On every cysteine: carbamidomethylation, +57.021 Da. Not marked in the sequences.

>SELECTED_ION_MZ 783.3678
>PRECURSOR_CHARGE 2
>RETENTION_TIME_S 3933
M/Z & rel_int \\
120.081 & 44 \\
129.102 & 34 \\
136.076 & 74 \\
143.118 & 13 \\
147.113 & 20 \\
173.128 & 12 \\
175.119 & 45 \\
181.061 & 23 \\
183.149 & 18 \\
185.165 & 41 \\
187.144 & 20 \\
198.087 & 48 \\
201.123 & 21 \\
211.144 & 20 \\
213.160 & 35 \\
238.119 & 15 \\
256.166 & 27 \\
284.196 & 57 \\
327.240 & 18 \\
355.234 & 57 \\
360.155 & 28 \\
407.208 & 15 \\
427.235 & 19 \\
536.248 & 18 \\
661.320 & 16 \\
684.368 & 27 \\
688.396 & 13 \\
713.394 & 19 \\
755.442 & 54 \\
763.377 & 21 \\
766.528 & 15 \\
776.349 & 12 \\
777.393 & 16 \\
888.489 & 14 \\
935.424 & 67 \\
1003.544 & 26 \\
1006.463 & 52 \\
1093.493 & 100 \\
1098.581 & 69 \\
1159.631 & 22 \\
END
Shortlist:
* (pyro)-QFTISAGDQVETMR, probability 0.99
PTMs: cyclisation to pyroglutamate on the N-terminus; Chemical formula: C66H104N18O24S; Calculated monoisotopic mass: 1564.7192 Da; Error: +1.2 ppm; Backbone bonds with an ion: 8 of 13; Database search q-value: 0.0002; Measured neutral mass: 1564.721 Da
Peak labels: 175.119 = y_1+ | 407.208 = y_3+ | 536.248 = y_4+ | 763.377 = y_6+ | 935.424 = y_8+ | 1006.463 = y_9+ | 1093.493 = y_10+ | 360.155 = b_3+ | 120.081 = imm(F)

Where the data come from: Conditions of this sample: organism: Metallosphaera javensis and Candidatus Micrarchaeota ARM-1; material: whole cells; treatment: co-culture with symbiont ARM-1. Proteolysis: trypsin. MS instrument: Orbitrap Exploris 480 | fragmentation: HCD.